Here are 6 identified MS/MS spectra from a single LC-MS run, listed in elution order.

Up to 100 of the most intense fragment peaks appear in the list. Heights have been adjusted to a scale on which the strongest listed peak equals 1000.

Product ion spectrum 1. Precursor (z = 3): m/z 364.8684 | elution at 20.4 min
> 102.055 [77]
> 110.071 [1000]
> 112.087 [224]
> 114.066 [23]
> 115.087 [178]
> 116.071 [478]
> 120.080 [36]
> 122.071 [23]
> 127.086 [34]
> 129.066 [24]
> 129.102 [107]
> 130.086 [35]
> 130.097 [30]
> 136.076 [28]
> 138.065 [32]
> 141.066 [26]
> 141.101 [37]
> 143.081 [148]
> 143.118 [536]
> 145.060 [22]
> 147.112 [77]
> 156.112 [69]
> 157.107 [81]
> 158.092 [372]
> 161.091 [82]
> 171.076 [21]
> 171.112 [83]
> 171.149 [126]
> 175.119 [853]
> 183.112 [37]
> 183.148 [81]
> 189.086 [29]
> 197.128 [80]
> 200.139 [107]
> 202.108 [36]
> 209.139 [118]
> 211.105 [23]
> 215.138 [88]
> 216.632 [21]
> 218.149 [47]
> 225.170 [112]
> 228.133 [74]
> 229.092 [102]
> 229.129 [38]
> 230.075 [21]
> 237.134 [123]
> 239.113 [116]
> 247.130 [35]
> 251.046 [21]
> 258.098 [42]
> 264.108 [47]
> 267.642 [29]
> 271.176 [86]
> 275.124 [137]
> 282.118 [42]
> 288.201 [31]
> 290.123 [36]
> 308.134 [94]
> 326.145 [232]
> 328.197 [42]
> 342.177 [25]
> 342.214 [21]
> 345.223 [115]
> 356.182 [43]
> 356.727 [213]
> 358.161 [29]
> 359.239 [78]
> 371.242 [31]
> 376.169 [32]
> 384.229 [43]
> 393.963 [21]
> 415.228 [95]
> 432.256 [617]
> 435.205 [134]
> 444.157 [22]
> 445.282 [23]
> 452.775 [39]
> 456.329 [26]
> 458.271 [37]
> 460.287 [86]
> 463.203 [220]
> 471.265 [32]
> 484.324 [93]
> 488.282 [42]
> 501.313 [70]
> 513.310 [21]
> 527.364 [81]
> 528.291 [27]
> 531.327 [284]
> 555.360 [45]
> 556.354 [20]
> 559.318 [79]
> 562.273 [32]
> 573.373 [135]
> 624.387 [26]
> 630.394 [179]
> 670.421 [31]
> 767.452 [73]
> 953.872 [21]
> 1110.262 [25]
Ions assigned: 110.07 is immonium H | 175.12 is y1 | 432.26 is y4 | 143.12 is GL-28 internal | 158.09 is y1-17 | 531.33 is y5 | 326.15 is b3 | 112.09 is immonium R-17 | 463.20 is b4 | 630.39 is y6 | 275.12 is HH internal | 237.13 is HV internal | 209.14 is HV-28 internal | 239.11 is TH internal | 345.22 is y3 | 415.23 is y4-17 | 308.13 is b3-18 | 271.18 is y2-17 | 171.11 is GL internal | 161.09 is a2 | 157.11 is y1-18 | 767.45 is y7 | 384.23 is y7^2+ | 328.20 is y3-17 | 247.13 is HH-28 internal | 562.27 is b5 | 376.17 is THH internal | 288.20 is y2 | 358.16 is THH-18 internal | 189.09 is b2 | 145.06 is SG internal | 171.08 is b2-18 | 216.63 is y4^2+ | 513.31 is y5-18
Matches: {"STHHVVSGLR": "high"}

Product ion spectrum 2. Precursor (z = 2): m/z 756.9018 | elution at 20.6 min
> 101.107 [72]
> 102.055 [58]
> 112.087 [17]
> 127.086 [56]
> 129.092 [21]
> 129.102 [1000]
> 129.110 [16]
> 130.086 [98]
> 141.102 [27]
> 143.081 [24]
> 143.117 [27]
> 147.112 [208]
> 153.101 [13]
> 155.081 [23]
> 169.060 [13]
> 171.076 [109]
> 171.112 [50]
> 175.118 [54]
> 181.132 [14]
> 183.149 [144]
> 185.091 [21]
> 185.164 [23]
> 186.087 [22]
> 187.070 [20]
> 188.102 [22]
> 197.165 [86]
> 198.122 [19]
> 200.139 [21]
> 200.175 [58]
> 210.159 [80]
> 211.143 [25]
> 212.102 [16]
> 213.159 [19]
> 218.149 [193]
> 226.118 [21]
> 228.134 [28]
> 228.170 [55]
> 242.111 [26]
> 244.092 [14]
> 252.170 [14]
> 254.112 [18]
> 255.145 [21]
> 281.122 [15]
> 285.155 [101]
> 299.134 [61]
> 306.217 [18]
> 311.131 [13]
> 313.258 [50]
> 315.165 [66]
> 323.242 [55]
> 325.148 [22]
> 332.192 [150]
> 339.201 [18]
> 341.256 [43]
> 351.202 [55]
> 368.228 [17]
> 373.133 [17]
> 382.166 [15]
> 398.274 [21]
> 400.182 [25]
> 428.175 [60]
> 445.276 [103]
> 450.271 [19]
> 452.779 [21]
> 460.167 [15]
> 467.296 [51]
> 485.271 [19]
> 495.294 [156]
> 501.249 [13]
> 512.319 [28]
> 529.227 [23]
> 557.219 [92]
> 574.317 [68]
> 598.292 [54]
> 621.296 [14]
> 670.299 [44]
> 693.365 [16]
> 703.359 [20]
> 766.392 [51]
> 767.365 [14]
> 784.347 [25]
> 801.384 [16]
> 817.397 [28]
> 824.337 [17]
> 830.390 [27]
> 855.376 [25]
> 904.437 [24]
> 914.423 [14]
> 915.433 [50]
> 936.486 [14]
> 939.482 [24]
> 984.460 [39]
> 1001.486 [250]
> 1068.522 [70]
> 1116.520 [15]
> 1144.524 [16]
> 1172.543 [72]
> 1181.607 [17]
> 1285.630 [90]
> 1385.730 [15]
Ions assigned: 129.10 is y1-18 | 1001.49 is y9 | 147.11 is y1 | 218.15 is y2 | 495.29 is b5-17 | 332.19 is y3 | 445.28 is y4 | 285.16 is LGN internal | 130.09 is y1-17 | 557.22 is PSNEE internal | 1285.63 is y12 | 210.16 is b2-18 | 101.11 is a1 | 1172.54 is y11 | 1068.52 is b10 | 574.32 is y5 | 315.17 is y3-17 | 299.13 is NPS internal | 428.18 is PSNE internal | 200.18 is a2 | 102.06 is immonium E | 228.17 is b2 | 323.24 is b3-18 | 313.26 is a3 | 171.11 is LG internal | 670.30 is PSNEEL internal | 341.26 is b3 | 984.46 is y9-17 | 512.32 is b5 | 228.13 is LN internal | 817.40 is y7 | 143.12 is LG-28 internal | 211.14 is b2-17 | 939.48 is b9 | 904.44 is y8 | 185.16 is VL-28 internal | 186.09 is NA internal | 185.09 is PS internal | 398.27 is b4 | 200.14 is y2-18 | 703.36 is y6 | 213.16 is VL internal | 1181.61 is b11 | 373.13 is NEE internal | 212.10 is NP internal | 281.12 is NPS-18 internal | 460.17 is SNEE internal | 244.09 is NE internal | 501.25 is y9^2+
Matches: {"KVLGNPSNEELNAK": "high"}

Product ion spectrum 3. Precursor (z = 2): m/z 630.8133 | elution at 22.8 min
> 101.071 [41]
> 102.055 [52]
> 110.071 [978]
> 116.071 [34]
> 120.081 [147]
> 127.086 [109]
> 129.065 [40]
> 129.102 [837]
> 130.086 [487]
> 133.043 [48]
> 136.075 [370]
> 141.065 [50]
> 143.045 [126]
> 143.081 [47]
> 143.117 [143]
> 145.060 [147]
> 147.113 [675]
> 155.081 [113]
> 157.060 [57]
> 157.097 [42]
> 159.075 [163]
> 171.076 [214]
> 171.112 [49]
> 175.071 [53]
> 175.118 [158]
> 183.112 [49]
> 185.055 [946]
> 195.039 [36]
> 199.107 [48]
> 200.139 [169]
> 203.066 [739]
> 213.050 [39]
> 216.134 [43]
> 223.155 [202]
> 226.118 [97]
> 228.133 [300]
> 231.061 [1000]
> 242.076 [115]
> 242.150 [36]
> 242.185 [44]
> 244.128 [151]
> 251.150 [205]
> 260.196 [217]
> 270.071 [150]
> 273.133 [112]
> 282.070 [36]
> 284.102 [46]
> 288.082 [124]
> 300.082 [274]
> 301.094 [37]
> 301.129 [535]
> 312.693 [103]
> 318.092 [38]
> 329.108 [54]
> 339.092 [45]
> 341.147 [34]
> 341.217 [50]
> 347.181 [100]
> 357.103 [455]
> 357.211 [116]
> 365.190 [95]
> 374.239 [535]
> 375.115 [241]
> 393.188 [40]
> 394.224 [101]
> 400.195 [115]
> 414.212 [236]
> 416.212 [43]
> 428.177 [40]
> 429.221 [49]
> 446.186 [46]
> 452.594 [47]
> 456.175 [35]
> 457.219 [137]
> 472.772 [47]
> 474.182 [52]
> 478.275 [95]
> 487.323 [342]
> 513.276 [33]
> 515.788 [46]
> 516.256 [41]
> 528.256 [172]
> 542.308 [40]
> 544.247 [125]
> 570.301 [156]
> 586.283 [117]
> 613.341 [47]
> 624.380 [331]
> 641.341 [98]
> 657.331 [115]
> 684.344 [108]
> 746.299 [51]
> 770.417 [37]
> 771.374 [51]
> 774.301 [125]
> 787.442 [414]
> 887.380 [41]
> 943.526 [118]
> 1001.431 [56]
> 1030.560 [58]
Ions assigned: 231.06 is b2 | 110.07 is immonium H | 129.10 is y1-18 | 203.07 is a2 | 147.11 is y1 | 301.13 is YH internal | 374.24 is y3 | 130.09 is y1-17 | 357.10 is b4-18 | 787.44 is y6 | 136.08 is immonium Y | 487.32 is y4 | 624.38 is y5 | 228.13 is IN internal | 300.08 is b3-18 | 375.12 is b4 | 414.21 is YHI internal | 260.20 is y2 | 251.15 is HI internal | 223.16 is HI-28 internal | 528.26 is YHIN internal | 200.14 is IN-28 internal | 244.13 is SGV internal | 145.06 is SG internal | 457.22 is GVYH internal | 774.30 is b7 | 943.53 is y8 | 357.21 is y3-17 | 400.20 is VYH internal | 273.13 is YH-28 internal | 312.69 is y5^2+ | 394.22 is y6^2+ | 226.12 is SGV-18 internal | 365.19 is HIN internal | 478.28 is HINL internal | 1030.56 is y9 | 1001.43 is b9 | 474.18 is b5 | 341.22 is INL internal | 446.19 is a5 | 515.79 is y9^2+ | 242.19 is y2-18 | 157.10 is GV internal | 887.38 is b8 | 213.05 is b2-18 | 318.09 is b3 | 770.42 is y6-17 | 456.18 is b5-18 | 513.28 is VYHI internal
Matches: {"DDSGVYHINLK": "high"}

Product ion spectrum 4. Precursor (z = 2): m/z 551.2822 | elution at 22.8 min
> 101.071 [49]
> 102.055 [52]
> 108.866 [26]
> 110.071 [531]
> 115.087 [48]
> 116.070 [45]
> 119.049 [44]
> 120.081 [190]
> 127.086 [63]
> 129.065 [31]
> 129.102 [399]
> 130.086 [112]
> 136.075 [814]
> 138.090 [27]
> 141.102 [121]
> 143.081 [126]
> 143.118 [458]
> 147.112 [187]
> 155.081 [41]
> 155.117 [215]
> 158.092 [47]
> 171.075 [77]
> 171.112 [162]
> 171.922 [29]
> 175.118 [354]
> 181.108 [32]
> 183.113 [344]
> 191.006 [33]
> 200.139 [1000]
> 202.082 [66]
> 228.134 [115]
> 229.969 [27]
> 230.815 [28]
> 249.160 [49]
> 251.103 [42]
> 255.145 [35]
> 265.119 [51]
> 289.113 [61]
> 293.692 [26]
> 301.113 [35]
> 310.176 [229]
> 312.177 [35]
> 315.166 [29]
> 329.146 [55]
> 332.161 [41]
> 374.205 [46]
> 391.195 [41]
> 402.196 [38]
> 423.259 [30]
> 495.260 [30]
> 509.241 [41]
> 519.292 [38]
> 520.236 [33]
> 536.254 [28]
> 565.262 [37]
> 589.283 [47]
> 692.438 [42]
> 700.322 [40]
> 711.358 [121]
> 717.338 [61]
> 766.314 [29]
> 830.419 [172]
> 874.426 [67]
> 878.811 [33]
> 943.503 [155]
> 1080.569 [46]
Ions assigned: 200.14 is a2 | 136.08 is immonium Y | 129.10 is y1-18 | 310.18 is y2 | 147.11 is y1 | 711.36 is y6 | 228.13 is b2 | 130.09 is y1-17 | 874.43 is y7 | 289.11 is SSN internal | 391.20 is b3 | 519.29 is y4-18 | 402.20 is SSNL internal | 565.26 is b5 | 423.26 is y3 | 315.17 is SNL internal
Matches: {"NLYSSNLYK": "high"}

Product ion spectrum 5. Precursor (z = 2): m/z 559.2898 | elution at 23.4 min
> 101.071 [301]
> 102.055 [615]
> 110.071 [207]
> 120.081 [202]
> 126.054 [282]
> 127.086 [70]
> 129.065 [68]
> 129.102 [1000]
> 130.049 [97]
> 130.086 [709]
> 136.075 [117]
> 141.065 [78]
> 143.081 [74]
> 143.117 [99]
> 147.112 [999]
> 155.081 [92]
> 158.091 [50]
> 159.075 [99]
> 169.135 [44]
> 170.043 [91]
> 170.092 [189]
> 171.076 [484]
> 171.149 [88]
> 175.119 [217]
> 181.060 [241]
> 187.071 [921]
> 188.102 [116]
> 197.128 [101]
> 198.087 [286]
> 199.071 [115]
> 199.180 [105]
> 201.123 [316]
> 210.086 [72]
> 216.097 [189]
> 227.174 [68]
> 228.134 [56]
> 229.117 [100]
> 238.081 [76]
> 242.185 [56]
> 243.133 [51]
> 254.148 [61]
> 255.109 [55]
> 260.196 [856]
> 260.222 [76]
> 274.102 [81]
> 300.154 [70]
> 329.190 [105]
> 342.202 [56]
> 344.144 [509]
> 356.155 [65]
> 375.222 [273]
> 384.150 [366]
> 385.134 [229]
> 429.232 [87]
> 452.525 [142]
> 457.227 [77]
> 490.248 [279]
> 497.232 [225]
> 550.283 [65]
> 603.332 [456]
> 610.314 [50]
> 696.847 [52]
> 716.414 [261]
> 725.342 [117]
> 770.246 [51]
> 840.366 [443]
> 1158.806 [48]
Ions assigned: 129.10 is y1-18 | 147.11 is y1 | 187.07 is GE internal | 260.20 is y2 | 130.09 is y1-17 | 102.06 is immonium E | 344.14 is LDD internal | 603.33 is y5 | 840.37 is b8-18 | 384.15 is b4-18 | 201.12 is LD-28 internal | 101.07 is a1 | 198.09 is b2-18 | 490.25 is y4 | 375.22 is y3 | 716.41 is y6 | 385.13 is b4-17 | 497.23 is b5-18 | 216.10 is b2 | 725.34 is b7-18 | 188.10 is a2 | 199.07 is b2-17 | 199.18 is IL-28 internal | 229.12 is LD internal | 159.08 is GE-28 internal | 274.10 is SGE internal | 457.23 is ILDD internal | 300.15 is GEI internal | 227.17 is IL internal | 550.28 is parent-18^2+ | 242.19 is y2-18 | 342.20 is ILD internal | 255.11 is b3-18 | 243.13 is EI internal | 610.31 is b6-18
Matches: {"QSGEILDDIK": "high"}

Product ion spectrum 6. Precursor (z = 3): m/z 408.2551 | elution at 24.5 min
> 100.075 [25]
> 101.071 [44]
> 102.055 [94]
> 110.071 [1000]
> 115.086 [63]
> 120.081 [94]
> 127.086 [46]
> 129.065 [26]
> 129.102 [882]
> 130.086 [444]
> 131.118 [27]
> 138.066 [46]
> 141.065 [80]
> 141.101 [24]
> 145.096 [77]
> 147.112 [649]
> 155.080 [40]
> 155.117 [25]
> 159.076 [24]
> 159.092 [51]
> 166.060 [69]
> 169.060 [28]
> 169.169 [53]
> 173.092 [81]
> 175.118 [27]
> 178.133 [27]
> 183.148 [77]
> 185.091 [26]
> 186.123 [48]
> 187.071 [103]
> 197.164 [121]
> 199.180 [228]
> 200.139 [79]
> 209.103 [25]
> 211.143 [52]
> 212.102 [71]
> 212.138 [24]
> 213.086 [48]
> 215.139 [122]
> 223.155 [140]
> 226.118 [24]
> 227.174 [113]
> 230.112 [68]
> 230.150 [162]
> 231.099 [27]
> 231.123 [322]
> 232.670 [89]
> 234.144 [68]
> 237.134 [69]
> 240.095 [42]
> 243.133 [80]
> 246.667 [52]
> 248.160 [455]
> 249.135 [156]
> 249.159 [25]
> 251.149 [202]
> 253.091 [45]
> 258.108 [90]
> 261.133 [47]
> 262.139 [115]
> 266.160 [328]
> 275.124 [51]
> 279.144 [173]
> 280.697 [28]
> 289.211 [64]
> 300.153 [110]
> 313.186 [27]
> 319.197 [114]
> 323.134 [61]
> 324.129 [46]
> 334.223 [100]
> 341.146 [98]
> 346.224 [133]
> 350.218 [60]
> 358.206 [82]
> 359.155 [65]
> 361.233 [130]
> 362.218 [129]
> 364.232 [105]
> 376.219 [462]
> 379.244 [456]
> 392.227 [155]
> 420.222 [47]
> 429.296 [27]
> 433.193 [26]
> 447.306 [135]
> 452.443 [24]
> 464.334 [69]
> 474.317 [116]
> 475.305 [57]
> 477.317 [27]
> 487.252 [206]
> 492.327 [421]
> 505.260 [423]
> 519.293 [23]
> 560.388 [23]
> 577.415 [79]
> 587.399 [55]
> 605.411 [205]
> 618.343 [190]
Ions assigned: 110.07 is immonium H | 129.10 is y1-18 | 147.11 is y1 | 376.22 is y4 | 379.24 is b3 | 248.16 is y2 | 130.09 is y1-17 | 505.26 is y5 | 492.33 is b4 | 266.16 is b2 | 199.18 is IL-28 internal | 487.25 is y5-18 | 605.41 is b5 | 251.15 is HI internal | 618.34 is y6 | 230.15 is y2-18 | 249.14 is b2-17 | 223.16 is HI-28 internal | 361.23 is b3-18 | 362.22 is b3-17 | 215.14 is IE-28 internal | 474.32 is b4-18 | 319.20 is y3 | 227.17 is IL internal | 300.15 is IEG internal | 364.23 is HIL internal | 187.07 is EG internal | 102.06 is immonium E | 258.11 is EGA internal | 358.21 is y4-18 | 173.09 is AT internal | 243.13 is IE internal | 577.42 is a5 | 145.10 is AT-28 internal | 212.10 is GAT-18 internal | 464.33 is a4 | 230.11 is GAT internal | 359.16 is EGAT internal | 475.31 is b4-17 | 587.40 is b5-18 | 246.67 is b4^2+ | 101.07 is GA-28 internal | 240.10 is EGA-18 internal | 155.08 is AT-18 internal | 169.06 is EG-18 internal | 477.32 is HILI internal | 129.07 is GA internal | 159.08 is EG-28 internal
Matches: {"KHILIIEGATK": "high"}

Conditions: The origin of the sample is Homo sapiens. Sample conditions: material: normal palmar fascia explant tissue; clinical group: normal (carpal tunnel surgery control). The protein sample was treated with trypsin for digestion. The instrument used was Q Exactive.